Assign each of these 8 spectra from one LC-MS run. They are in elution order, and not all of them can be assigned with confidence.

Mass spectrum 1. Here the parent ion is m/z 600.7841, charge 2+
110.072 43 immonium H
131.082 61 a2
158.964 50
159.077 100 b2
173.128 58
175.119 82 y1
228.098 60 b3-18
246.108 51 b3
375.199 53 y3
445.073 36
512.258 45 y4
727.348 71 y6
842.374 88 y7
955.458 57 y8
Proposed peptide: TGSLDTNHAER, 99%
Order not shown by the fragments: T1-G2, T6-N7, A9-E10

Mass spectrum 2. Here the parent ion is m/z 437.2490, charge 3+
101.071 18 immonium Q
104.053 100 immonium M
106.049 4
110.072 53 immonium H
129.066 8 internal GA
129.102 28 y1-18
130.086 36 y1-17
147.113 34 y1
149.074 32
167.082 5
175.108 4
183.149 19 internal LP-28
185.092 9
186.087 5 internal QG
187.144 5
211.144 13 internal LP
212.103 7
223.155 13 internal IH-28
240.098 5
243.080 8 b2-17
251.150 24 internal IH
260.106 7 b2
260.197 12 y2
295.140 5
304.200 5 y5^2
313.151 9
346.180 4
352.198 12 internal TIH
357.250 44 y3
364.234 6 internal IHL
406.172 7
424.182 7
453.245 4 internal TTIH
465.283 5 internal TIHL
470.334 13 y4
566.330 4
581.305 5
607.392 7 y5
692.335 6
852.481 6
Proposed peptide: MQGATTIHLPLK, 99%
Order not shown by the fragments: M1-Q2, G3-I7

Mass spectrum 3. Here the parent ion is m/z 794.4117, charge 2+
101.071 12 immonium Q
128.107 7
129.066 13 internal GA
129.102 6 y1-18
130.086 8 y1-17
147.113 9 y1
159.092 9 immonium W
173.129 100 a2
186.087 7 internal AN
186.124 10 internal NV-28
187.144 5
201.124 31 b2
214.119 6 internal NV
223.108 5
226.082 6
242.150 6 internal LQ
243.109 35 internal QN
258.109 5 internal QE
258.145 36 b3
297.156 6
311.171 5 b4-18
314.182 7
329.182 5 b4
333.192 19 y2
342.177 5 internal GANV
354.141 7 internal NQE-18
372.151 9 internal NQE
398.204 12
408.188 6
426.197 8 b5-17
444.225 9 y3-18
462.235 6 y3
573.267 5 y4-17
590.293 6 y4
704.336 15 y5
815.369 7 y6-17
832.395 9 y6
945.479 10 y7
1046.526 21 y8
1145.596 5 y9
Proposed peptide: SIGANVTLQNQEWK, 99%
Order not shown by the fragments: S1-I2

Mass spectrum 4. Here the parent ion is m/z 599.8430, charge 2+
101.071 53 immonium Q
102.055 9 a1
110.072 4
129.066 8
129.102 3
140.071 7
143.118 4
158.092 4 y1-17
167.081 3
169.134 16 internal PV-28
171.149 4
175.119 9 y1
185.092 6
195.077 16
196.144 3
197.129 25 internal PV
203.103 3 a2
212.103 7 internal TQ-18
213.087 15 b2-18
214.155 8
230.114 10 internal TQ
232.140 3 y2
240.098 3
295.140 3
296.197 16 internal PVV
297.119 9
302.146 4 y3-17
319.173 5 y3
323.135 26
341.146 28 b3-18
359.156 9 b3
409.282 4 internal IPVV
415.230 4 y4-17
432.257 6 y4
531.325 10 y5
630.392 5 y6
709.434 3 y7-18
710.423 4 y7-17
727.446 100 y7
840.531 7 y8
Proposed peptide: ETQIPVVLSGR, 99%
Order not shown by the fragments: E1-Q3

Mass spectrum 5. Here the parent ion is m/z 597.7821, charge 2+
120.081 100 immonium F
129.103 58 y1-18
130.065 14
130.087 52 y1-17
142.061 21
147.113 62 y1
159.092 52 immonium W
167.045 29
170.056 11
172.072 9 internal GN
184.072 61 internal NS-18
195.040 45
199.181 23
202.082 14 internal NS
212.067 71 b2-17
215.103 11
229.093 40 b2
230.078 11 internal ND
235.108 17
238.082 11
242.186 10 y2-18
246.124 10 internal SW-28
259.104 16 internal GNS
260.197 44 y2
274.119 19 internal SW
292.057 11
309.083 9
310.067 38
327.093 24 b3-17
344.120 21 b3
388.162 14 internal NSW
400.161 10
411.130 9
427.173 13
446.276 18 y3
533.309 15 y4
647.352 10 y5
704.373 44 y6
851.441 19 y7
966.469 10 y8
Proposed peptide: NNDFGNSWLK, 99%
Order not shown by the fragments: none

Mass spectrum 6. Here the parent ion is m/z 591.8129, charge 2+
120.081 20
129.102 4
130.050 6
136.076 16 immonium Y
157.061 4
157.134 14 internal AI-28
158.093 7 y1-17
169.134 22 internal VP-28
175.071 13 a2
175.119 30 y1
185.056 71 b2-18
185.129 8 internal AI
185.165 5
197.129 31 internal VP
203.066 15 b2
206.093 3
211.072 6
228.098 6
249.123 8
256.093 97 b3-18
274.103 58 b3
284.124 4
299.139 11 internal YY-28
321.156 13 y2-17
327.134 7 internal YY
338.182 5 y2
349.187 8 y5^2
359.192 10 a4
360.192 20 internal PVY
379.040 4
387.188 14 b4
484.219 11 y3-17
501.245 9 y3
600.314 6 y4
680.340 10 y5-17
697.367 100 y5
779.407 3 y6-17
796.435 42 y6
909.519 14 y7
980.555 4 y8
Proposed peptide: DSAIVPVYYR, 99%
Order not shown by the fragments: D1-S2

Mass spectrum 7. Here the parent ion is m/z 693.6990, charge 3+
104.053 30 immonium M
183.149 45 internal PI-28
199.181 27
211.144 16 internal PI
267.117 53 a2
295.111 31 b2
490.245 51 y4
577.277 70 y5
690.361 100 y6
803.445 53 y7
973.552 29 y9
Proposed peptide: MYVNWTTPIGLIISPSMR, 90%
Order not shown by the fragments: M1-Y2, V3-I9, G10-L11, P15-R18

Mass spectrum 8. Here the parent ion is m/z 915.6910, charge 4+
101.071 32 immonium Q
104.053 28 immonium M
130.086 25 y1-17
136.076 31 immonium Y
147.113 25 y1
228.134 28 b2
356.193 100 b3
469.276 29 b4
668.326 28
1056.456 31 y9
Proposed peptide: LNQLPAAGIEEMLLSTESYSGANTLNNNSMFAMK, 60%

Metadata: The digesting enzyme was trypsin. The instrument was Q Exactive.